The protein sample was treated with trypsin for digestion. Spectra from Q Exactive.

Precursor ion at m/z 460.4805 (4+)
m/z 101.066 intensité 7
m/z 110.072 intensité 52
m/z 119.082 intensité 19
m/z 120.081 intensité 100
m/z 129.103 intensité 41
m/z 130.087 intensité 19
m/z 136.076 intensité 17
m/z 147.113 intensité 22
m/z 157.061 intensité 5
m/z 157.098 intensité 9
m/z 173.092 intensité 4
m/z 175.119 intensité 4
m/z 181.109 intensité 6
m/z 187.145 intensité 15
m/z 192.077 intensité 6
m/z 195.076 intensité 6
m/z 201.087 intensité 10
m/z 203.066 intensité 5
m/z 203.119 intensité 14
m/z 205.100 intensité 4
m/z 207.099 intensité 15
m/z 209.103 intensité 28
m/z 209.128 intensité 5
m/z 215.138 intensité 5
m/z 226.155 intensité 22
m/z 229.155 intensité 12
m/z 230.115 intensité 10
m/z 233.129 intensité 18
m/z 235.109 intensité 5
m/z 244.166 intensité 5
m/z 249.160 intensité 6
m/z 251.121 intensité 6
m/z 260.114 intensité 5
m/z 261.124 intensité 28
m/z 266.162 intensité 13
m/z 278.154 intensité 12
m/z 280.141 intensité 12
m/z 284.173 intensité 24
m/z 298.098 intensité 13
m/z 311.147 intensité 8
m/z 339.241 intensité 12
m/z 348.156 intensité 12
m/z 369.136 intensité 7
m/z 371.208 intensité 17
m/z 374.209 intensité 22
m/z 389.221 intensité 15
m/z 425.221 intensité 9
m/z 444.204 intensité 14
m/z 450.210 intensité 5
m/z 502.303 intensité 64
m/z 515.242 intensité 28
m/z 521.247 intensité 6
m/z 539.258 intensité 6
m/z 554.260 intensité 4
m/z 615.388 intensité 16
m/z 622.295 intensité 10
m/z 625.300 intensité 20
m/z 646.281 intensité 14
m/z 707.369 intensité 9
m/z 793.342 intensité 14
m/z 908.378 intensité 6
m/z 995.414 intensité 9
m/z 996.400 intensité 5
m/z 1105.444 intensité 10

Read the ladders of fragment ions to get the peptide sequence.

Precursor (4+) at m/z 460.4805: neutral mass 1837.893 Da.

The y series goes from the C-terminus, and its starting value is water plus a proton (19.018):
y1 147.113: +128.095 = K
y2 284.173: +137.060 = H
y3 444.204: +160.031 = C(+57.02)
y4 515.242: +71.038 = A
y5 646.281: +131.039 = M
y6 793.342: +147.061 = F
y7 908.378: +115.036 = D
y8 995.414: +87.036 = S
Gap between the last y ion and the whole peptide (MH+): 843.49 = residues not identified by this step

Start at 1.007 (a proton) and follow the b series from the N-terminus:
b2 226.155: +225.148 = maybe K + P; order not shown
b3 389.221: +163.066 = Y
b4 502.303: +113.082 = L/I
b5 615.388: +113.085 = L/I

Joining the ladders at b 615.388 and y 995.414: 229.11 = maybe Q + T; order not shown

Putting the steps together: <gap 225.148>YLL<gap 229.11>SDFMAC(+57.02)HK. This is not a full sequence. Mass does not tell L from I, so L stands for either.

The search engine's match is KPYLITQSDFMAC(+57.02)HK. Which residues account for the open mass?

KP accounts for the 225.148 gap (calc. 225.148).
TQ accounts for the 229.11 gap (calc. 229.106).
The whole peptide comes to 1837.886 Da, against 1837.893 measured.

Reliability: 99%
Peak identities:
* 147.113 = y_1+
* 284.173 = y_2+
* 444.204 = y_3+
* 515.242 = y_4+
* 646.281 = y_5+
* 793.342 = y_6+
* 908.378 = y_7+
* 995.414 = y_8+
* 226.155 = b_2+
* 389.221 = b_3+
* 502.303 = b_4+
* 615.388 = b_5+
* 129.103 = y_1-H2O+
* 130.087 = y_1-NH3+
* 266.162 = y_2-H2O+
* 209.128 = b_2-NH3+
* 371.208 = b_3-H2O+
* 187.145 = internal-IT-CO
* 203.066 = internal-SD
* 215.138 = internal-IT
* 230.115 = internal-TQ
* 233.129 = internal-PY-CO
* 261.124 = internal-PY
* 298.098 = internal-C(+57.02)H
* 369.136 = internal-AC(+57.02)H
* 374.209 = internal-PYL
* 110.072 = H immonium
* 120.081 = F immonium
* 136.076 = Y immonium
Probable co-eluting peptide: AHASTATIAEFMK, charge 3, m/z 459.90; its peaks: b_2+ 209.103, y_2+ 278.154, b_3+ 280.141, y_3+ 425.221, b_6+ 539.258, y_5+ 625.300